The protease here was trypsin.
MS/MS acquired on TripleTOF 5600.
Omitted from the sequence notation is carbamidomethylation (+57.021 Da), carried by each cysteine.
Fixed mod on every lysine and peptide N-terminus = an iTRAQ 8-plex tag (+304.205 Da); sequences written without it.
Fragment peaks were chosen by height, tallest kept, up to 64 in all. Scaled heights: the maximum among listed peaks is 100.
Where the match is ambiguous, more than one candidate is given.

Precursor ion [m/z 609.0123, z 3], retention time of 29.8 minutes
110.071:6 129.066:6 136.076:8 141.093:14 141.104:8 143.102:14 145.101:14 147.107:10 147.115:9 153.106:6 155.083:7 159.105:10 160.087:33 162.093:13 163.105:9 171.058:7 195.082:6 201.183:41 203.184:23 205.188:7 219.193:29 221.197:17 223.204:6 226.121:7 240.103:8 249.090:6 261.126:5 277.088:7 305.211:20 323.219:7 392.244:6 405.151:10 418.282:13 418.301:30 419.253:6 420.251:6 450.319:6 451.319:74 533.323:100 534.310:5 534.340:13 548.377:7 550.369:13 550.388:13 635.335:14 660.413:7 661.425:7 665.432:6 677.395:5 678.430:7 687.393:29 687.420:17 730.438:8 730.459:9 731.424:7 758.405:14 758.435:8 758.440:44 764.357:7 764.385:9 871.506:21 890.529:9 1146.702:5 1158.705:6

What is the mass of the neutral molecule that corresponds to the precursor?
In daltons, 1824.015, from (m/z − 1.00728) × 3.

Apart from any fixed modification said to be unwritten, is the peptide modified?
Yes, this peptide carries oxidation on M7.

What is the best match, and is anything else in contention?
LDPGAIM(ox)EQVK, probability 99%

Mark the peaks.
internal PGA: 226.121
intact tag: 305.211
b1: 418.301
y1: 451.319
b2: 533.323
y6++: 534.310
y2: 550.388
y3-NH3: 661.425
b4: 687.393
a5: 730.438
b5: 758.435
b6: 871.506
y5-CH4SO: 890.529

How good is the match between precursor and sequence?
The computed m/z is 609.0165; the error is therefore -6.9 ppm.

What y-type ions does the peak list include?
y1, y2 and y6.

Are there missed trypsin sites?
Zero.

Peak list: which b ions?
b1, b2, b4, b5 and b6.